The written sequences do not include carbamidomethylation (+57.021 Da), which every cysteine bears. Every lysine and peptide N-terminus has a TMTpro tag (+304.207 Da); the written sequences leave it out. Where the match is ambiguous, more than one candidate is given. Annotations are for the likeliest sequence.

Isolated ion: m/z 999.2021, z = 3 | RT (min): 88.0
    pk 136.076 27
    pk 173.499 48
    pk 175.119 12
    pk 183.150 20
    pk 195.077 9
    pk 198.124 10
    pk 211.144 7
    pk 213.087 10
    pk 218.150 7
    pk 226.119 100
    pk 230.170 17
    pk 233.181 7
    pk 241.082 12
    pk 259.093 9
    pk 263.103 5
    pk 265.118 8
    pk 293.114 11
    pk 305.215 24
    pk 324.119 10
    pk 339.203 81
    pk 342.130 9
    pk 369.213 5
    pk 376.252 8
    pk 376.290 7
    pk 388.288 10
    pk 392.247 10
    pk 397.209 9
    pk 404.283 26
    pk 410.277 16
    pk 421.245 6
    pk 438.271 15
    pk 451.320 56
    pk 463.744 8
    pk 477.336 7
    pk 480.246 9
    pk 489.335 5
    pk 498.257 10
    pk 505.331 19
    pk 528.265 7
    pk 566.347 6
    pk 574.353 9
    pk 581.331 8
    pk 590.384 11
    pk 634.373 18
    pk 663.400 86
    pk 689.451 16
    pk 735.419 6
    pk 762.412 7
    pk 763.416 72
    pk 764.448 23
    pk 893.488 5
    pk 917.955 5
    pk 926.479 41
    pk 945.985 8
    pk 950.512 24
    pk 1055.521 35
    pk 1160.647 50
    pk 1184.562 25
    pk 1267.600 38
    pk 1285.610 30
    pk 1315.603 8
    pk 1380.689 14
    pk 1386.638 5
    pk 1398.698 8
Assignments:
- y1, 451.320
- y2, 566.347
- y3, 663.400
- y4, 764.448
- y5, 893.488
- y6, 950.512
- y8, 1160.647
- b1, 404.283
- b2, 505.331
- b3, 634.373
- b4, 763.416
- b5, 926.479
- b6, 1055.521
- b7, 1184.562
- b8, 1285.610
- b9, 1398.698
- b8-H2O, 1267.600
- b9-H2O, 1380.689
- a1, 376.290
- a2, 477.336
- a4, 735.419
- int IP-CO, 183.150
- int PQ-CO, 198.124
- int IP, 211.144
- int PD, 213.087
- int PQ, 226.119
- int EE-H2O, 241.082
- int EE, 259.093
- int EY-CO, 265.118
- int EY, 293.114
- int IPQ, 339.203
- int PIGE, 397.209
- int PQLV, 438.271
- int PIGET, 498.257
- Y immonium, 136.076
- whole tag, 305.215
What it could be: {"VTEEYEETIPQLVPIGETPDK": "near certain"}
Modifications: only the fixed ones; Elemental formula: C122[13C]14H217N25[15N]4O45; Precursor error: -3.0 ppm; Matched intensity: 77%; Backbone bonds with an ion: 16 of 20; Neutral mass: 2994.584 Da

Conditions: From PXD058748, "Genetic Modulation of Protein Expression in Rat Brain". The sample is from Rattus norvegicus. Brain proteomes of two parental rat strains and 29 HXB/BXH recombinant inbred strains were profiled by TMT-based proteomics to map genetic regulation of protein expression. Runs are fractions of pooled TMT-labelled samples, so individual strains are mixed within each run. Recorded for this sample: material: whole brain. For digestion, trypsin was used. The spectra come from Orbitrap Fusion, and fragmentation was by HCD.